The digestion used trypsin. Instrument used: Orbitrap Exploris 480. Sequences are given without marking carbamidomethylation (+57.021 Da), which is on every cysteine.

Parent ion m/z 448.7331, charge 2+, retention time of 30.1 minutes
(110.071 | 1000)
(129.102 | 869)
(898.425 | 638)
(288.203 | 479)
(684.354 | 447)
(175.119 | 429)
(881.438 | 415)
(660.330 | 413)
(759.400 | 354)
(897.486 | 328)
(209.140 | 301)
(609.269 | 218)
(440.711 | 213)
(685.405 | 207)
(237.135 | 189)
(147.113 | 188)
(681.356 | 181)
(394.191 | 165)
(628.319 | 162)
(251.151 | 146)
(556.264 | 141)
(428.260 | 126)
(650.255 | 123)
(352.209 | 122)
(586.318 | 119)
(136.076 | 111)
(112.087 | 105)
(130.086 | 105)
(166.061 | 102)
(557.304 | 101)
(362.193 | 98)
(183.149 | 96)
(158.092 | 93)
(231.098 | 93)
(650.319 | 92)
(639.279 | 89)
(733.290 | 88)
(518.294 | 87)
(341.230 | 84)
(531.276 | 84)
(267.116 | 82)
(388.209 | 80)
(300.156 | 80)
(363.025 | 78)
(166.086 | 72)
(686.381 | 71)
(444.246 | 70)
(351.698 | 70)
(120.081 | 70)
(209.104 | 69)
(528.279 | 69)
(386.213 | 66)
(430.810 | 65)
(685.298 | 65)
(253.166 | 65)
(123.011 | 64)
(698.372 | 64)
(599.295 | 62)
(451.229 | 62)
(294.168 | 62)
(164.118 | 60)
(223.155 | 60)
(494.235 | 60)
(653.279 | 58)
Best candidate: HVEQDIR
Confidence: highly likely
Formula: C37H61N13O13
Calculated monoisotopic mass: 895.4512 Da
Share of listed intensity explained: 33%
Bonds covered: 5 of 6
Observed mass: 895.452 Da
Peak assignments: 175.119 = y1, 288.203 = y2, 660.330 = y5, 759.400 = y6, 237.135 = b2, 494.235 = b4, 609.269 = b5, 158.092 = y1-NH3, 209.140 = a2, 110.071 = immonium H, 112.087 = immonium R-NH3